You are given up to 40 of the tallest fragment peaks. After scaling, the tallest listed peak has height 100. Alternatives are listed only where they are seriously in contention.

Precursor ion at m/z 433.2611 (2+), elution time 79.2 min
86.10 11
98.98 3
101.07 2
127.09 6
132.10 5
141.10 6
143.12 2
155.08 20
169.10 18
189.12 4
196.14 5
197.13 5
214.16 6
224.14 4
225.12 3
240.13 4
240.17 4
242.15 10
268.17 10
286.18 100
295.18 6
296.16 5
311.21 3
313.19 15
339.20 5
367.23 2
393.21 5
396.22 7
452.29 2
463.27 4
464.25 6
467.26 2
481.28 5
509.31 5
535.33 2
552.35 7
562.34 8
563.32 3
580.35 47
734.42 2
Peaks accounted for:
- y3, 286.18
- b6, 580.35
- internal PG, 155.08
- internal AP, 169.10
- b3, 313.19
- imm(L/I), 86.10
- y3-H2O, 268.17
- b2, 242.15
- b6-H2O, 562.34
- a6, 552.35
- internal AP-CO, 141.10
- b5-NH3, 464.25
- a2, 214.16
- b3-H2O, 295.18
- internal PG-CO, 127.09
- b5, 481.28
- internal VP, 197.13
- b3-NH3, 296.16
- b4-NH3, 393.21
- y1, 132.10
- internal APAV, 339.20
- internal APA, 240.13
- b5-H2O, 463.27
- b2-H2O, 224.14
- y2, 189.12
- b6-NH3, 563.32
- b2-NH3, 225.12
- y4-H2O, 367.23
- b8, 734.42
- a1, 101.07
Potential peptides:
1. QLAPAVPGL, firm
Mods: none
Calculated monoisotopic mass: 864.5069 Da
Intensity explained: 90%
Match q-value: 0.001
Protein's organism: Homo sapiens

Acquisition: The sample was sourced from Homo sapiens. Sample conditions: run type: fraction series; strain: SK-N-MC expressing HLA-A*02:01; material: cells; health: Ewing sarcoma; treatment: interferon gamma; dose: 100 IU/mL; time: 24 h; extract: HLA class I peptides (bb7.2 immunoprecipitation); fraction: 1. Take into account that no protease digestion was applied to these peptides. For these measurements the instrument was Orbitrap Fusion and fragmentation was done by HCD.